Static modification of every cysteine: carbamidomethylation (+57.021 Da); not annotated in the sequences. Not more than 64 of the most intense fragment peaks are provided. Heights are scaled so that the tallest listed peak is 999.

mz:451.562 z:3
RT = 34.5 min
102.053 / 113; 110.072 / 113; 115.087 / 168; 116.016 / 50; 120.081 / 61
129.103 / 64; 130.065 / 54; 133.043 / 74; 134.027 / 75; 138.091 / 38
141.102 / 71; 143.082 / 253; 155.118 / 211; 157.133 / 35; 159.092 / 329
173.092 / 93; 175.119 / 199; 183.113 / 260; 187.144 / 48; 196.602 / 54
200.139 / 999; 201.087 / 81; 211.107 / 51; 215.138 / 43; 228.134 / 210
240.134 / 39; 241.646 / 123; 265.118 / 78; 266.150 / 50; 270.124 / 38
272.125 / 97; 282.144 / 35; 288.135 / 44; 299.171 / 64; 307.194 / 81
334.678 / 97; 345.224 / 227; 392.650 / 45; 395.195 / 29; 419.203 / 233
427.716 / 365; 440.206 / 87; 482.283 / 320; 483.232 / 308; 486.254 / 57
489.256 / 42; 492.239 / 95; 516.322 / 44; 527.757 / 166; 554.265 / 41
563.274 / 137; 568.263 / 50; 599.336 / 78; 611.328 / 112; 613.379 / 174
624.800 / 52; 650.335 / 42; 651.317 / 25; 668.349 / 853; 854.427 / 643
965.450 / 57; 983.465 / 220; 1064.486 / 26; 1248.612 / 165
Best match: NLAAEWGEHGIR (prob. 99%)
Mods: none
Calculated mass: 1351.6633 Da
Explained intensity: 74%
Species: Sordaria macrospora
Residues whose order the peaks leave open: N1-L2, G10-I11
Fragment matches: 110.072 = imm(H), 115.087 = int. AA-CO, 143.082 = int. AA, 159.092 = imm(W), 173.092 = int. AE-CO, 175.119 = y1, 200.139 = a2, 201.087 = int. AE, 211.107 = b2-NH3, 228.134 = b2, 241.646 = y4^2, 272.125 = int. AAE, 282.144 = b3-NH3, 299.171 = b3, 334.678 = y6^2, 345.224 = y3, 419.203 = y7-NH3^2, 427.716 = y7^2, 482.283 = y4, 483.232 = y8-H2O^2, 492.239 = y8^2, 527.757 = y9^2, 554.265 = y10-H2O^2, 563.274 = y10^2, 611.328 = y5, 650.335 = y6-H2O, 651.317 = y6-NH3, 668.349 = y6, 854.427 = y7, 965.450 = y8-H2O, 983.465 = y8

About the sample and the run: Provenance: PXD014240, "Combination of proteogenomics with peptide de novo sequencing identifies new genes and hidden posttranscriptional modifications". In terms of species, the sample is from Sordaria macrospora. The proteins underwent trypsin digestion.